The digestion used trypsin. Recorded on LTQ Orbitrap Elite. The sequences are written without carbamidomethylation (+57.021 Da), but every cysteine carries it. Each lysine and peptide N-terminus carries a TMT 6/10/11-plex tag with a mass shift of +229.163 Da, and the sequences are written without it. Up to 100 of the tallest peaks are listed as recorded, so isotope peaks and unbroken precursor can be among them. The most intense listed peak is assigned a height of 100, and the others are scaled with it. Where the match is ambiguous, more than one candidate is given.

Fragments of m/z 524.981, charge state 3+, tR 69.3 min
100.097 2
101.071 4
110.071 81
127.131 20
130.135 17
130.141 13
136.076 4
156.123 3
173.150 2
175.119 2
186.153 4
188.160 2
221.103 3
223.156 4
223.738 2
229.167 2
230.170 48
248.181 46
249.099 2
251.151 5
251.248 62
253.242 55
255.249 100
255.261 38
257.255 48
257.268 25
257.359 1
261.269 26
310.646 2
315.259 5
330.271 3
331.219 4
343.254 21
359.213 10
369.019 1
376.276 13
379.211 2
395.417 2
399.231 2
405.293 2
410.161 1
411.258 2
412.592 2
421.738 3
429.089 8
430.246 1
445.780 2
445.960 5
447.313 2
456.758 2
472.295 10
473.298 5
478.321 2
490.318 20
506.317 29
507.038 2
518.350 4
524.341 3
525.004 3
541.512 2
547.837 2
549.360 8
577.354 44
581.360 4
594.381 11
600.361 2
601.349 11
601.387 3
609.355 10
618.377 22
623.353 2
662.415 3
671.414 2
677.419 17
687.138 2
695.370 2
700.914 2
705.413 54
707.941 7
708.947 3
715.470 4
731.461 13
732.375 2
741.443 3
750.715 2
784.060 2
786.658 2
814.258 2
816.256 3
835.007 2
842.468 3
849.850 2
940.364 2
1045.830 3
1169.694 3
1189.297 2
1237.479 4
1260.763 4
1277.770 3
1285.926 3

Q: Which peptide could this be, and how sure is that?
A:
  LYAQHLQNK (prob. 99%)

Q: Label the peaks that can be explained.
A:
| m/z | ion |
|---|---|
| 376.28 | y1 +K |
| 490.32 | y2 +N |
| 618.38 | y3 +Q |
| 731.46 | y4 +L |
| 343.25 | b1 +L |
| 506.32 | b2 +Y |
| 577.35 | b3 +A |
| 705.41 | b4 +Q |
| 842.47 | b5 +H |
| 421.74 | b5²⁺ |
| 601.35 | y3-NH3 |
| 315.26 | a1 |
| 478.32 | a2 |
| 549.36 | a3 |
| 677.42 | a4 |
| 379.21 | QHL internal |
| 101.07 | imm(Q) |
| 110.07 | imm(H) |
| 136.08 | imm(Y) |
| 230.17 | tag ion |
| 127.13 | reporter |
| 130.14 | reporter |
| 130.14 | reporter |

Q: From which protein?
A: Presequence protease, mitochondrial (A0A3Q2GDE1), residues 214 to 222.

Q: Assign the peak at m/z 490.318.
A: m/z 490.318 is y2: the last 2 residues (NK), charge 1+.

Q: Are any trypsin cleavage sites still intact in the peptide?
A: Zero.

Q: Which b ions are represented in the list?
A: b1, b2, b3, b4 and b5.